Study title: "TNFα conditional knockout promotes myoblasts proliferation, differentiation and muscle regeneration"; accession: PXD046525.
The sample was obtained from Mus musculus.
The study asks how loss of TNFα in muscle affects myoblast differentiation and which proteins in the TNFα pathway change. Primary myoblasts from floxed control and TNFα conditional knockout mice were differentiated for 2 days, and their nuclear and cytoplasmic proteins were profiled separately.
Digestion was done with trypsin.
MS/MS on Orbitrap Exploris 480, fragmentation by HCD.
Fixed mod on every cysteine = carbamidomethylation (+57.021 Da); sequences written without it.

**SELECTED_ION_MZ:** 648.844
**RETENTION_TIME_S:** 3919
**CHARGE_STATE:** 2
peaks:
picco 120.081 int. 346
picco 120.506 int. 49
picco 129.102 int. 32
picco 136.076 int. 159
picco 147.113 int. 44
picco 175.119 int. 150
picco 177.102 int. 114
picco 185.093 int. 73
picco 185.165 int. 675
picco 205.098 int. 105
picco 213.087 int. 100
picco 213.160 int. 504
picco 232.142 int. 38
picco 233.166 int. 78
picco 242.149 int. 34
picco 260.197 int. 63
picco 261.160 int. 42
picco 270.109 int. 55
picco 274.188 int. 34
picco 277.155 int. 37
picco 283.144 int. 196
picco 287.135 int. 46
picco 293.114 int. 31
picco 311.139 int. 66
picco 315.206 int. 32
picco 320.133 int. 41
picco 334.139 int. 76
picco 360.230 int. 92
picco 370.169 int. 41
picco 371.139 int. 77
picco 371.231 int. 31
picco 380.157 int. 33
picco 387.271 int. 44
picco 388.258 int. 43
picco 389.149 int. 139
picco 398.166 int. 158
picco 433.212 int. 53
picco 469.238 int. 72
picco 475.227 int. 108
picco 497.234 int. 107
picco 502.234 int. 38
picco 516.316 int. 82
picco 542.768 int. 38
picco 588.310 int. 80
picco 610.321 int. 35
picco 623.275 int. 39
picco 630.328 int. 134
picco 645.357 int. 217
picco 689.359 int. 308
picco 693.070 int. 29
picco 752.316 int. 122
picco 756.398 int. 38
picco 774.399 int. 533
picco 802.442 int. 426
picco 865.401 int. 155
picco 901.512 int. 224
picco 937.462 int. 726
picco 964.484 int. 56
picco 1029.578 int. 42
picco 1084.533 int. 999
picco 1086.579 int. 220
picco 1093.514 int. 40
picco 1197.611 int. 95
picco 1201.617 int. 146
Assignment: VLFYEEELVR (near certain, 99%)
Elemental formula: C61H93N13O18
Theoretical neutral mass: 1295.6762 Da
Explained intensity: 57%
Cleavages seen: 9 of 9
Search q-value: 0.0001
Source protein: Serine/threonine-protein kinase MRCK beta (Cdc42bpb, Q7TT50)
Species: Mus musculus
Neutral mass: 1295.673 Da
Fragment ions: 120.081 imm F, 136.076 imm Y, 175.119 y1, 185.165 a2, 213.160 b2, 233.166 int(LF-CO), 261.160 int(LF), 274.188 y2, 283.144 int(FY-CO), 293.114 int(YE), 311.139 int(FY), 360.230 b3, 387.271 y3, 469.238 y7++, 516.316 y4, 542.768 y8++, 645.357 y5, 774.399 y6, 937.462 y7, 1084.533 y8, 1197.611 y9
Apparently also in the isolation window: GFEVIEEFDGR/2 at m/z 649.31, with 205.098 b2, 232.142 y2, 334.139 b3, 433.212 b4, 623.275 y5, 865.401 y7, 1093.514 y9